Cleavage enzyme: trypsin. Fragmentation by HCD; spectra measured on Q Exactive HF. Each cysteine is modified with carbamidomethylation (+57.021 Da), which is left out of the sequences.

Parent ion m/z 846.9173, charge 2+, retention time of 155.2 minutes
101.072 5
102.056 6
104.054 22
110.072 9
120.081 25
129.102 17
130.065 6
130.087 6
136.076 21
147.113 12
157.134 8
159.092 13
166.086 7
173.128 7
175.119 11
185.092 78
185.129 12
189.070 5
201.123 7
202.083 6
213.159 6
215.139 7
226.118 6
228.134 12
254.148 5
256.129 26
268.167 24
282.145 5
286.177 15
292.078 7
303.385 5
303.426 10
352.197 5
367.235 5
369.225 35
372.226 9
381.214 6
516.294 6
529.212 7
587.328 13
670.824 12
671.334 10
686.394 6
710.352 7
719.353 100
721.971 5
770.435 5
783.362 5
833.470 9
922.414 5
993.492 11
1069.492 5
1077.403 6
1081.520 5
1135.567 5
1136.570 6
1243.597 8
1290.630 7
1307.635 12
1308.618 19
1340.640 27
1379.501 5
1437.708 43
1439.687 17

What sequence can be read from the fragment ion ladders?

Precursor m/z = 846.9173, charge = 2+, neutral mass = 1691.820 Da.

y series from the C-terminal end, starting value H2O + H+ (19.018):
y1 175.119: +156.101 = R
y3 369.225: +194.106 = perhaps P + P
y4 516.294: +147.069 = F
y5 587.328: +71.034 = A
y6 686.394: +99.066 = V
y7 833.470: +147.076 = F
y8 993.492: +160.022 = C(+57.02)
y10 1243.597: +250.105 = tentatively S + Y, order unknown
y11 1340.640: +97.043 = P
y12 1437.708: +97.068 = P
What remains between the final y ion and the whole peptide (MH+)? 255.12 = unidentified residues

b fragments, read from the N-terminus, starting with one proton (1.007):
b2 185.092: +184.085 = tentatively P + S, order unknown
b3 256.129: +71.037 = A

Putting the steps together: <184.085>APP<250.105>CFVAF<194.106>R. This is not a full sequence.

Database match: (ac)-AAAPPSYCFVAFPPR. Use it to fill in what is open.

184.085: (ac)-AA, 184.085 by calculation
250.105: SY, 250.095 by calculation
194.106: PP, 194.106 by calculation
The whole peptide comes to 1691.813 Da, against 1691.820 measured.

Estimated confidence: 99%
Annotation: 120.081: imm. F, 136.076: imm. Y, 175.119: y1, 185.092: b2, 228.134: a3, 256.129: b3, 282.145: int(PPS), 352.197: y3-NH3, 369.225: y3, 516.294: y4, 587.328: y5, 670.824: y11^2, 686.394: y6, 710.352: y12-H2O^2, 719.353: y12^2, 833.470: y7, 993.492: y8, 1243.597: y10, 1340.640: y11, 1437.708: y12